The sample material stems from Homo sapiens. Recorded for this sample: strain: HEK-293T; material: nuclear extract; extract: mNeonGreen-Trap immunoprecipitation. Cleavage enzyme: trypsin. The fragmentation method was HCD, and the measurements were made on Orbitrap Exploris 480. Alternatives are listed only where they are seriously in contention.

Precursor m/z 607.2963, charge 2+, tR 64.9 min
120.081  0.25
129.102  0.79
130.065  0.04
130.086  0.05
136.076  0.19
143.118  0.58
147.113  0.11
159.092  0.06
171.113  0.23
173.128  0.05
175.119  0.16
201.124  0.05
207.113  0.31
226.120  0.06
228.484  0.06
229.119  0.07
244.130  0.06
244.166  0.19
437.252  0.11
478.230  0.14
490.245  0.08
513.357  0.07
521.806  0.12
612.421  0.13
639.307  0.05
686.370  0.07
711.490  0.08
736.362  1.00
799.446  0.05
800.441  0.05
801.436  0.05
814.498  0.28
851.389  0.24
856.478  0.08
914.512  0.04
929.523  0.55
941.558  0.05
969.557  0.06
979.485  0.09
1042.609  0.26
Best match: SFKDPSDYVR
Estimated confidence: 0.99
Other candidates: none close
Elemental formula: C54H80N14O18
Calculated monoisotopic mass: 1212.5775 Da
Protein match: RNA-binding protein 42 (RBM42, Q9BTD8)
Organism: Homo sapiens
Observed mass: 1212.578 Da
Order taken from the database: S1-F2, S6-D7, Y8-V9
Interpreted peaks:
175.119,y1
437.252,y3
639.307,y5
736.362,y6
851.389,y7
979.485,y8
490.245,y8^2
478.230,b4
207.113,a2
120.081,immonium F
136.076,immonium Y